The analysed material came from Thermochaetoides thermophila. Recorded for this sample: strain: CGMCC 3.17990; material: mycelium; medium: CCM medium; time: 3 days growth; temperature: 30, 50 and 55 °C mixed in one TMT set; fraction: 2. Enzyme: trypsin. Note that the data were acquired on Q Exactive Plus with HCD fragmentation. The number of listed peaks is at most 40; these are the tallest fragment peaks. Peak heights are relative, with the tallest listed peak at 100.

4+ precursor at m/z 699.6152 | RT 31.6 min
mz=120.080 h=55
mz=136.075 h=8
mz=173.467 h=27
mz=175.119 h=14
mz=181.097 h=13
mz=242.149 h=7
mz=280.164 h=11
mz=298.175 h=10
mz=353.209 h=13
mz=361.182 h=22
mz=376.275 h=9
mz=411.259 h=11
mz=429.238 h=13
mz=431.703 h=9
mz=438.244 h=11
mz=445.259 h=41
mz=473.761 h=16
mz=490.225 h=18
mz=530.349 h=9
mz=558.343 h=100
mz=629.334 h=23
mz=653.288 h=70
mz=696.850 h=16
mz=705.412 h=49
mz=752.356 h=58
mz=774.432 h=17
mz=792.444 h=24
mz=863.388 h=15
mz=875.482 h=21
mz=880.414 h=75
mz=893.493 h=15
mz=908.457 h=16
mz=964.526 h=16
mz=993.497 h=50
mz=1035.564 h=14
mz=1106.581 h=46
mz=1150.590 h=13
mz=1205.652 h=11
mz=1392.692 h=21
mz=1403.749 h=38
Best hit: (tmt)-SQIFSTAADNQPTVLIQVYEGER
Match confidence: 99%
Chemical formula: C120[13C]4H196N31[15N]O41 | Calculated monoisotopic mass: 2794.4340 Da | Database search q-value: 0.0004 | Source protein: Endoplasmic reticulum chaperone BiP (CTHT_0044200, G0S916) | Residues: 458-480 | Precursor neutral mass: 2794.432 Da | Order taken from the database: S1-Q2, N10-Q11, P12-T13, G21-E22
Annotated peaks: [(175.119, "y1"), (361.182, "y3"), (181.097, "y3++"), (490.225, "y4"), (653.288, "y5"), (752.356, "y6"), (880.414, "y7"), (993.497, "y8"), (1106.581, "y9"), (1205.652, "y10"), (1403.749, "y12"), (445.259, "b2"), (558.343, "b3"), (705.412, "b4"), (792.444, "b5"), (893.493, "b6"), (964.526, "b7"), (1035.564, "b8"), (1150.590, "b9"), (1392.692, "b11"), (863.388, "y7-NH3"), (431.703, "y7-H2O++"), (774.432, "b5-H2O"), (875.482, "b6-H2O"), (530.349, "a3"), (242.149, "int QI"), (280.164, "int PTV-H2O"), (298.175, "int PTV"), (411.259, "int PTVL"), (120.080, "imm. F"), (136.075, "imm. Y")]